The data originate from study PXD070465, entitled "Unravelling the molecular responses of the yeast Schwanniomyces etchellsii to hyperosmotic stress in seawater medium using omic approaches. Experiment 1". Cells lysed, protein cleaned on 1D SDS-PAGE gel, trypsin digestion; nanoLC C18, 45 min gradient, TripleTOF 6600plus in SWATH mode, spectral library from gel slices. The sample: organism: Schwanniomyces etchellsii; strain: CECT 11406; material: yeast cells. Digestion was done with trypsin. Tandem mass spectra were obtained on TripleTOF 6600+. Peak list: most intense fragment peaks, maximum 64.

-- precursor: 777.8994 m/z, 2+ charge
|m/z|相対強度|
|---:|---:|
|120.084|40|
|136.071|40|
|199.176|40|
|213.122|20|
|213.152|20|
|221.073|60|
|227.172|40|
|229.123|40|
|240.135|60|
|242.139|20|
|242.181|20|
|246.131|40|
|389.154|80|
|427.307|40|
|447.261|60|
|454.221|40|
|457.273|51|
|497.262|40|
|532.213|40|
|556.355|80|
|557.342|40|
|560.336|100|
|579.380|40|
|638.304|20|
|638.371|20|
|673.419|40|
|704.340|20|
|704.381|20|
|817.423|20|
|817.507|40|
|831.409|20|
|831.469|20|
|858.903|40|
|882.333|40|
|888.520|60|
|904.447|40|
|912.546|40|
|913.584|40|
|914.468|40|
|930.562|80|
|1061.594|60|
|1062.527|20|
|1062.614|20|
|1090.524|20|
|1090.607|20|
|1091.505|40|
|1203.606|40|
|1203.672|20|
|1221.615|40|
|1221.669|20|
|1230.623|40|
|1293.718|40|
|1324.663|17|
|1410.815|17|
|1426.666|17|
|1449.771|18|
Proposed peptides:
#1 LILSFVGSLMC(cam)IDS, probability 99%
Formula: C69H115N15O21S2
Mass error: +0.6 ppm
Bonds covered: 6 of 13
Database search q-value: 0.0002
Measured neutral mass: 1553.784 Da
Peak annotations: y2 = 221.073, b2 = 227.172, b6 = 673.419, b9 = 930.562, b10 = 1061.594, b11 = 1221.615, b9-H2O = 912.546, b11-H2O = 1203.606, a2 = 199.176